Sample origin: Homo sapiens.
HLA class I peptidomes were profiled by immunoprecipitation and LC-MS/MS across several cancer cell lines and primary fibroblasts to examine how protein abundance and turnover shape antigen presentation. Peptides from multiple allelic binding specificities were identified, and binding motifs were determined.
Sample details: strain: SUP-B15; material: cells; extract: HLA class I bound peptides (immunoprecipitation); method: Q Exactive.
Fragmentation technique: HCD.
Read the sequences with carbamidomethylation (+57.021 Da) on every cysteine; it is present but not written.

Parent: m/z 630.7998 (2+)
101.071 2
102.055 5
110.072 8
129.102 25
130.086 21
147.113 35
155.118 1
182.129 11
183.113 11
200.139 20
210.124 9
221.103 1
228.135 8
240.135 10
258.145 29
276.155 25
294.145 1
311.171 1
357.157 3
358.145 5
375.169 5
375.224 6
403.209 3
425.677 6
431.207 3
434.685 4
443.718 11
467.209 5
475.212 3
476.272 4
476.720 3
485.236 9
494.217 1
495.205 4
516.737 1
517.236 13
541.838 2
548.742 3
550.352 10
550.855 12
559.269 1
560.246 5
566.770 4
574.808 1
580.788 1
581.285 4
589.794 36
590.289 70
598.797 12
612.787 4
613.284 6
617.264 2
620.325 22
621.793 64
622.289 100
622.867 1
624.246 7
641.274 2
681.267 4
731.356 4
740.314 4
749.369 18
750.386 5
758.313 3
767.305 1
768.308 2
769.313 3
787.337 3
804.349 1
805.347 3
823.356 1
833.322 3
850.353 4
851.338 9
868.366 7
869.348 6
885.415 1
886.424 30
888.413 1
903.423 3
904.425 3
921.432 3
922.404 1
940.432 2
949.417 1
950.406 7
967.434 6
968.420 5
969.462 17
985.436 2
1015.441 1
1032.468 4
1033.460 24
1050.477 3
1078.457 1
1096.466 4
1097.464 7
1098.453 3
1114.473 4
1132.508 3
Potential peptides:
* QVM(ox)HEGSTVEK (99%)
Modifications: oxidation on M3
Formula: C51H85N15O20S
Calculated monoisotopic mass: 1259.5816 Da
Error: +2.7 ppm
Matched intensity: 67%
Precursor neutral mass: 1259.585 Da
Annotated peaks: 101.07 -> a1; 102.06 -> imm E; 110.07 -> imm H; 129.10 -> y1-H2O; 130.09 -> y1-NH3; 147.11 -> y1; 200.14 -> a2; 210.12 -> b2-H2O; 228.14 -> b2; 258.15 -> y2-H2O; 276.16 -> y2; 311.17 -> b3-CH4SO; 357.16 -> b3-H2O; 358.15 -> b3-NH3; 375.17 -> b3; 375.22 -> y3; 434.69 -> b8-H2O++; 443.72 -> y8++; 476.27 -> y4; 485.24 -> y9-CH4SO++; 494.22 -> b4-H2O; 495.21 -> b4-NH3; 517.24 -> y9++; 548.74 -> b10-H2O++; 566.77 -> y10++; 598.80 -> precursor-CH4SO++; 620.33 -> y6; 621.79 -> precursor-H2O++; 622.29 -> precursor-NH3++; 624.25 -> b5-NH3; 641.27 -> b5; 681.27 -> b6-NH3; 731.36 -> y7-H2O; 749.37 -> y7; 767.31 -> b7-H2O; 768.31 -> b7-NH3; 868.37 -> b8-H2O; 869.35 -> b8-NH3; 886.42 -> y8; 967.43 -> b9-H2O; 968.42 -> b9-NH3; 969.46 -> y9-CH4SO; 985.44 -> b9; 1015.44 -> y9-H2O; 1033.46 -> y9; 1096.47 -> b10-H2O; 1097.46 -> b10-NH3; 1114.47 -> b10